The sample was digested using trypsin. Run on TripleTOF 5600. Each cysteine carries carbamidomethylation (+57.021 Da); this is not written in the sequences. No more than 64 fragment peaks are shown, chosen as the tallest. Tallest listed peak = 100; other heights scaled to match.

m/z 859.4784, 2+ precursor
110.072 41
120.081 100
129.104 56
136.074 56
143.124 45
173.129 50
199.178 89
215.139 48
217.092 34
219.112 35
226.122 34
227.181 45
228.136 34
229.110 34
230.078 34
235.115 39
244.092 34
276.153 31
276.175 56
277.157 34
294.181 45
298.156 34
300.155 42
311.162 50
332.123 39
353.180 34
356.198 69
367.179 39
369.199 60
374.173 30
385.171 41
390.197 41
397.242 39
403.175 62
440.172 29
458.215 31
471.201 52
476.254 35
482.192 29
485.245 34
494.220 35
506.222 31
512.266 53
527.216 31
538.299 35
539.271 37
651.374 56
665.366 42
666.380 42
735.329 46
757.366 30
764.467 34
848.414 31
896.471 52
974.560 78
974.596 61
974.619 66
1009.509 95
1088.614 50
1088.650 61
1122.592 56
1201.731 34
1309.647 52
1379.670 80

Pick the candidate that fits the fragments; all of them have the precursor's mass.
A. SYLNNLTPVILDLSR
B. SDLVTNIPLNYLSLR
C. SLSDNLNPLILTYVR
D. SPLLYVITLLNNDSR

The answer is C. The counts of b and y ions that match are 0 for A, 2 for B, 7 for C and 0 for D.

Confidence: secure
Ion assignments:
403.175,b4
974.596,y8
1088.650,y9
136.074,imm Y
651.374,y5
173.129,a2
385.171,b4-H2O
538.299,y4
764.467,y6
1201.731,y10